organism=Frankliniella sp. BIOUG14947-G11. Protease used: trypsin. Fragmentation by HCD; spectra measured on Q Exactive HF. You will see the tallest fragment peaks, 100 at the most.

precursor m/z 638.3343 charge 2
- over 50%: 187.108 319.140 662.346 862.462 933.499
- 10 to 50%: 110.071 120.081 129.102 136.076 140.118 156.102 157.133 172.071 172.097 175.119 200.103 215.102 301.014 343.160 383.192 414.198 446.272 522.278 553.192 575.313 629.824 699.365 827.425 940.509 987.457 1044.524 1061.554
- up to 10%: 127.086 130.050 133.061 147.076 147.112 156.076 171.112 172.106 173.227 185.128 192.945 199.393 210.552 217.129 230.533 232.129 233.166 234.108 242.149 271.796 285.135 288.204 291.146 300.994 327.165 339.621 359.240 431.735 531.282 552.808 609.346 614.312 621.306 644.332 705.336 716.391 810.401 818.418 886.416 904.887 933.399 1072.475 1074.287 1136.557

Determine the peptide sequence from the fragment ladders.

Given a precursor m/z of 638.3343 and a charge of 2+, the neutral mass equals 1274.654 Da.

y series, read from the C-terminus, beginning at water plus a proton (19.018):
y1 175.119: +156.101 = R
y2 288.204: +113.085 = L/I
y3 359.240: +71.036 = A
y4 446.272: +87.032 = S
y5 575.313: +129.041 = E
y6 662.346: +87.033 = S
y? 862.462: +200.116 = a gap (could be L/I + S, or T + V, in either order)
y? 933.499: +71.037 = A
y? 1061.554: +128.055 = Q
Gap between the last y ion and the whole peptide (MH+): 214.11 = a gap (could be D + V, in either order)

Starting from a proton (1.007), the b series reads from the N-terminus:
b2 215.102: +214.095 = a gap (could be D + V, in either order)
b3 343.160: +128.058 = Q
b4 414.198: +71.038 = A
b? 614.312: +200.114 = a gap (could be L/I + S, or T + V, in either order)

So far the sequence reads [gap 214.095]QA[gap 200.114]SESALR, with masses in place of the unread parts. Any L could be I.

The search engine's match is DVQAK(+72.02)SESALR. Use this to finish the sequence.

Gap 214.095 -> DV (214.095)
Gap 200.114 -> K(+72.02) (200.116)
Total: 1274.647 Da calculated, 1274.654 Da from the precursor.

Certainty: fairly high
Peak labels:
157.133 internal AL-CO
172.106 internal QA-CO
175.119 y1
185.128 internal AL
187.108 a2
200.103 internal QA
215.102 b2
288.204 y2
343.160 b3
359.240 y3
414.198 b4
431.735 y7(2+)
446.272 y4
522.278 y9-H2O(2+)
531.282 y9(2+)
575.313 y5
614.312 b5
644.332 y6-H2O
662.346 y6
862.462 y7
933.499 y8
1044.524 y9-NH3
1061.554 y9